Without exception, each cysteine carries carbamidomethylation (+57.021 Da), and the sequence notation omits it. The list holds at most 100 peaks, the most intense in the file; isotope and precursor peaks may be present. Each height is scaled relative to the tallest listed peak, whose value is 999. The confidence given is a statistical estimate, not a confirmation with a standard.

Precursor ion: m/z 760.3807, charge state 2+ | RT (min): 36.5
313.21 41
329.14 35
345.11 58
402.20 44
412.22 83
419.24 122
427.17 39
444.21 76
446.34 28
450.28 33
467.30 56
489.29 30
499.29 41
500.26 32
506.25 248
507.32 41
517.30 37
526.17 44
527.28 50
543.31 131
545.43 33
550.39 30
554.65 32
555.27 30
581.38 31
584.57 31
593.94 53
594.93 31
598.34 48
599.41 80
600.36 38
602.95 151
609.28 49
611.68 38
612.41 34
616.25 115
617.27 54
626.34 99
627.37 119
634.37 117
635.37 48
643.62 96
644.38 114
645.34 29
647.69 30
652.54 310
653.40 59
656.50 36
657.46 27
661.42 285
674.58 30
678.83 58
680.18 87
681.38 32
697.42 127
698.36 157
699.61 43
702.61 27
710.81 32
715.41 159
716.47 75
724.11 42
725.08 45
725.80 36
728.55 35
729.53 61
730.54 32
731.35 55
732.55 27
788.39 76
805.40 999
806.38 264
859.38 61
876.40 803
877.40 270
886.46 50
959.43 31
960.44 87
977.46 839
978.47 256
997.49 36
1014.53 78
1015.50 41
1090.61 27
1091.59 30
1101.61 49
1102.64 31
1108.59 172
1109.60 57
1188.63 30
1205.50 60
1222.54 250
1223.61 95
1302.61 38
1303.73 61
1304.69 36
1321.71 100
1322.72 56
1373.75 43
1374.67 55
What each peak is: 805.40 = y8; 977.46 = y10; 876.40 = y9; 652.54 = y13-H2O++; 661.42 = y13++; 877.40 = y9 iso1; 806.38 = y8 iso1; 978.47 = y10 iso1; 1222.54 = y12; 506.25 = y5; 1108.59 = y11; 715.41 = b7; 698.36 = b7-NH3; 602.95 = y12-H2O++; 543.31 = b5; 697.42 = b7-H2O; 419.24 = y4; 627.37 = b6-NH3; 634.37 = y6; 616.25 = y6-H2O or a6; 644.38 = b6; 1321.71 = y13; 626.34 = b6-H2O; 1223.61 = y12 iso1; 960.44 = y10-NH3; 412.22 = b4; 1014.53 = b10; 788.39 = y8-NH3; 716.47 = b7 iso1; 859.38 = y9-NH3; 1205.50 = y12-NH3; 1109.60 = y11 iso1; 1322.72 = y13 iso1; 731.35 = y7-NH3; 886.46 = b9; 1101.61 = b11; 635.37 = y6 iso1; 402.20 = y4-NH3; 1373.75 = b14; 507.32 = y5 iso1; 1015.50 = b10 iso1; 1302.61 = b13; 997.49 = b10-NH3; 1102.64 = b11 iso1; 959.43 = y10-H2O; 1188.63 = b12; 1091.59 = y11-NH3; 645.34 = b6 iso1
Rank 1: VVVNMTAGNQSSNAK (prob. 0.99)
Theoretical neutral mass: 1518.7460 Da; Bond coverage: 12 of 14; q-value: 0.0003; From protein: Large ribosomal subunit protein uL5 (rplE, Q601K2); Species: Mesomycoplasma hyopneumoniae

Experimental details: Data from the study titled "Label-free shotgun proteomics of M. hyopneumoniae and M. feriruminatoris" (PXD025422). The study's record names Mesomycoplasma hyopneumoniae 232 and Mycoplasma feriruminatoris. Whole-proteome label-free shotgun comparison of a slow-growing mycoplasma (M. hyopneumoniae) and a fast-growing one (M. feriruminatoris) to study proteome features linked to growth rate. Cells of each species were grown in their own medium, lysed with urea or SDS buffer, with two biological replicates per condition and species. Sample conditions: strain: 232; material: cells; medium: Hayflick medium without glucose with 0.5% sodium pyruvate; time: 48 h growth. The digest was prepared with trypsin. The mass spectrometer used was LTQ Orbitrap Velos, with CID as the fragmentation method. MS2 resolution: low (0.5 m/z tolerance).